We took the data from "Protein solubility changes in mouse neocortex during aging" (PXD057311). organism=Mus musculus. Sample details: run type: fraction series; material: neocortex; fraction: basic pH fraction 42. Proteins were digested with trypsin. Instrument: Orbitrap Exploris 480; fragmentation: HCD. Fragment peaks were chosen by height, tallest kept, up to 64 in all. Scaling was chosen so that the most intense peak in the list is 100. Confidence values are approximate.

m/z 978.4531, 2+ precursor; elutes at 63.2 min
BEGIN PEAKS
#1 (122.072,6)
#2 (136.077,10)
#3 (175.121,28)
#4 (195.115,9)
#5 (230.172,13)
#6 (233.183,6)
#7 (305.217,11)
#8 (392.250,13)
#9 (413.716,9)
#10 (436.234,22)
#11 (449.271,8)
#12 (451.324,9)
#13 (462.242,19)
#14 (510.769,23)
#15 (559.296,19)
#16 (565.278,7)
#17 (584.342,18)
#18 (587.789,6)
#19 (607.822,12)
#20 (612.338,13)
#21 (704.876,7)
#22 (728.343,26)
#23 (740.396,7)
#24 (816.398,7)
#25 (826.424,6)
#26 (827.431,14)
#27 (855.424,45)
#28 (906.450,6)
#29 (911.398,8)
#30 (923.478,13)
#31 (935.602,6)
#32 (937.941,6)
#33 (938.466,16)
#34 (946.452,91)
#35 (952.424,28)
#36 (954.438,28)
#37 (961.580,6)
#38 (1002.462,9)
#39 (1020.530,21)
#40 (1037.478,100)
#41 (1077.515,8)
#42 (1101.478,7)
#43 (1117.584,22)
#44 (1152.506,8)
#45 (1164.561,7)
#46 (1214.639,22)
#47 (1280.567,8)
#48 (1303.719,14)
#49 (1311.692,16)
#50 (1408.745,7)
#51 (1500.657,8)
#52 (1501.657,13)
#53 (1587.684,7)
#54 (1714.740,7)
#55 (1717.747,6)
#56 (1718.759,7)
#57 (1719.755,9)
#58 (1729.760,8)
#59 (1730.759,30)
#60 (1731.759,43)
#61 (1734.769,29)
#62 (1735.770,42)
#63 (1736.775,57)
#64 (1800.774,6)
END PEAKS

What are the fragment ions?
175.121 is y1 +R, 436.234 is y3 +NF, 565.278 is y4 +E, 728.343 is y5 +Y, 954.438 is y7 +PE, 1101.478 is y8 +M[+15.9949], 392.250 is b1 +[+304.2071]-S, 449.271 is b2 +G, 612.338 is b3 +Y, 740.396 is b4 +Q, 855.424 is b5 +D, 1002.462 is b6 +M[+15.9949], 1037.478 is y8-CH4SO, 1152.506 is y9-CH4SO, 1280.567 is y10-CH4SO, 1500.657 is y12-CH4SO, 938.466 is b6-CH4SO, 1164.561 is b8-CH4SO, 584.342 is a3, 827.431 is a5, 946.452 is precursor-CH4SO++, 136.077 is Y immonium, 305.217 is cleaved tag, 1501.657 is y12-CH4SO isotope

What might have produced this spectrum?
* [+304.2071]-SGYQDM[+15.9949]PEYENFR: 0.99

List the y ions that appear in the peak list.
y1, y3, y4, y5, y7 and y8.

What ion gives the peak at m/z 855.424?
m/z 855.424: b5, the first 5 residues (SGYQD), charge 1+.

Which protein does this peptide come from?
Protein transport protein Sec23A (Sec23a, Q01405), residues 670 to 682.